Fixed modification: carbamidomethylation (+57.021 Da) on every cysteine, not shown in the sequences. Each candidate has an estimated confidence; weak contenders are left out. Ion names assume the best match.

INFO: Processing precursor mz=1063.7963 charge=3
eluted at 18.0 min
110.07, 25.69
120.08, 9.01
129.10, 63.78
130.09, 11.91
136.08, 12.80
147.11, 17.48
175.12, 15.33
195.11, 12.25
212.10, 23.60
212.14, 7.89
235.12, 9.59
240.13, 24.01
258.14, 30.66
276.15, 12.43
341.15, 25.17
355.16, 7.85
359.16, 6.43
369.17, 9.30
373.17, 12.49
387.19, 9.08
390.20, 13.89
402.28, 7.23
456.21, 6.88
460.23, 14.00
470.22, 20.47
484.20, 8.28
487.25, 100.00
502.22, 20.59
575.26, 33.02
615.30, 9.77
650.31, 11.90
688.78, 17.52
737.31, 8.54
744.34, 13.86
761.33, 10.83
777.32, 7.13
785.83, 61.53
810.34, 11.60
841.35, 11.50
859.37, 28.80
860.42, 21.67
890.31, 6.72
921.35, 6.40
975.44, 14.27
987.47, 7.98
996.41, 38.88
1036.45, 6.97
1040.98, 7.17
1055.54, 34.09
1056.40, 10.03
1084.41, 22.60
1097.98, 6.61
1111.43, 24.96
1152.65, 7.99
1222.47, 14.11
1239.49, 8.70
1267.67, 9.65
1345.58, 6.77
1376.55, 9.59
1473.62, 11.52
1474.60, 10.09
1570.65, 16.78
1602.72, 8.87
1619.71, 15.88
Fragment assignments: 147.11 is y1+ +K | 276.15 is y2+ +E | 390.20 is y3+ +N | 487.25 is y4+ +P | 650.31 is y5+ +Y | 810.34 is y6+ +C | 996.41 is y8+ +GE | 1111.43 is y9+ +N[Deamidated] | 1239.49 is y10+ +Q | 1376.55 is y11+ +H | 688.78 is y11++ | 737.31 is y12++ +P | 1570.65 is y13+ +P | 785.83 is y13++ | 258.14 is b2+ +KE | 387.19 is b3+ +E | 502.22 is b4+ +D | 615.30 is b5+ +L | 744.34 is b6+ +E | 859.37 is b7+ +D | 1619.71 is b14+ | 129.10 is y1-H2O+ | 130.09 is y1-NH3+ | 373.17 is y3-NH3+ | 470.22 is y4-NH3+ | 1222.47 is y10-NH3+ | 777.32 is y13-NH3++ | 240.13 is b2-H2O+ | 369.17 is b3-H2O+ | 484.20 is b4-H2O+ | 1345.58 is b11-NH3+ | 195.11 is int. PP | 212.10 is int. PN | 235.12 is int. PH | 341.15 is int. PNE | 355.16 is int. GAEP | 460.23 is int. PPHQ | 575.26 is int. PPHQN[Deamidated] | 110.07 is imm. H | 120.08 is imm. F | 136.08 is imm. Y
Candidates:
* KEEDLEDKNNFGAEPPHQN[Deamidated]GECYPNEK (near certain)
PTMs: deamidation on N19 | Elemental formula: C134H197N37O52S | Precursor mass error: +1.3 ppm | Share of listed intensity explained: 76% | Cleavages seen: 18 of 26 | Protein's organism: Homo sapiens | Observed mass: 3188.367 Da | Residues whose order the peaks leave open: K1-E2, K8-E14, G20-E21

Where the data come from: Species of origin: Homo sapiens. Sample details: strain: SW480; material: cells; health: colon carcinoma; treatment: KP1339; extract: cytoplasmic fraction; method: Q Exactive shotgun proteomics. The protease here was trypsin. The experiment used HCD for fragmentation.